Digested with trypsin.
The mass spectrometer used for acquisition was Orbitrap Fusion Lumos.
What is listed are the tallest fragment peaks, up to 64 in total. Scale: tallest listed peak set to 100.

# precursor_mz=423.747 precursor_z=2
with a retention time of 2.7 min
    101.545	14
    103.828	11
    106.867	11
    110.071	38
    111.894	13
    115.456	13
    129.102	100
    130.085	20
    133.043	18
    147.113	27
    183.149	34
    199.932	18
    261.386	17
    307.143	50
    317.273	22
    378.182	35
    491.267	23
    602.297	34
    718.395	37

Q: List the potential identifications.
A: KVQLAC[+57.0215]K
Probability: 99%

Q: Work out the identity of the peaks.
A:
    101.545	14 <?>
    103.828	11 <?>
    106.867	11 <?>
    110.071	38 <?>
    111.894	13 <?>
    115.456	13 <?>
    129.102	100 <y1-18>
    130.085	20 <y1-17>
    133.043	18 <C(cam) immonium>
    147.113	27 <y1>
    183.149	34 <?>
    199.932	18 <?>
    261.386	17 <?>
    307.143	50 <y2>
    317.273	22 <?>
    378.182	35 <y3>
    491.267	23 <y4>
    602.297	34 <y5-17>
    718.395	37 <y6>